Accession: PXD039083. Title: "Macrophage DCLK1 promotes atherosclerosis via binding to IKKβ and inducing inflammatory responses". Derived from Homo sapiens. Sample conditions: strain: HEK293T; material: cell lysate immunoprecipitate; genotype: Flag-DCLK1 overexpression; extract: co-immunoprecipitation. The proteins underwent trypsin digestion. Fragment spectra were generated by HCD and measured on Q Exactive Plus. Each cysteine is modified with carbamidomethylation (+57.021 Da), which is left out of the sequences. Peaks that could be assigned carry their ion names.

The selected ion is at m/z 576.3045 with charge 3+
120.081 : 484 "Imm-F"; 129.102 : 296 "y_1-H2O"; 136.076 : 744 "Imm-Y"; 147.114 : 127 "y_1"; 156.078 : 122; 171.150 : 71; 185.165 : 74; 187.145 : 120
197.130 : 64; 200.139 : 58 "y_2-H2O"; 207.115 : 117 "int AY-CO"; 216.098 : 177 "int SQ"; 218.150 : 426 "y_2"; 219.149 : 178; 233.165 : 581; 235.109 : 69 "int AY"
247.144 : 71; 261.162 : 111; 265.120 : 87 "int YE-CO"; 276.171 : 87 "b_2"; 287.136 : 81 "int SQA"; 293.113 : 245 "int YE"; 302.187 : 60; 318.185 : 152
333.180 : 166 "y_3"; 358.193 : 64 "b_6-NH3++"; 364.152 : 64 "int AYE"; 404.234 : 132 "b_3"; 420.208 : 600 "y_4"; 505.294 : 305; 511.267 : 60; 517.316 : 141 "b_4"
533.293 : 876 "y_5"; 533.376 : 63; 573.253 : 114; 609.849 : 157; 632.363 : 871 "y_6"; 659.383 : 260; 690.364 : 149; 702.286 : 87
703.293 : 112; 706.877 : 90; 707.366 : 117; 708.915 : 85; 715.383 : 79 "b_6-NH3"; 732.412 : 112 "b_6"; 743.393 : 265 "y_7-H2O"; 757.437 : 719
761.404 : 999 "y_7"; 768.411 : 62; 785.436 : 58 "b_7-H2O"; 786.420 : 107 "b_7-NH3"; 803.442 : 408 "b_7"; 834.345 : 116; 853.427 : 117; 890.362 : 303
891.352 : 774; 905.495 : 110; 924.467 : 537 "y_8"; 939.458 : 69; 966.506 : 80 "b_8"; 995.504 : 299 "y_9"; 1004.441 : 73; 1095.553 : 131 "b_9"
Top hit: FKQISQAYEVLSDAK
Certainty: almost certain, 99%
Mods: none | Molecular formula: C78H123N19O25 | Precursor error: -1.2 ppm | Share of listed intensity explained: 62% | Bond coverage: 12 of 14 | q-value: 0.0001 | Organism: Homo sapiens | Order not shown by the fragments: F1-K2, S5-Q6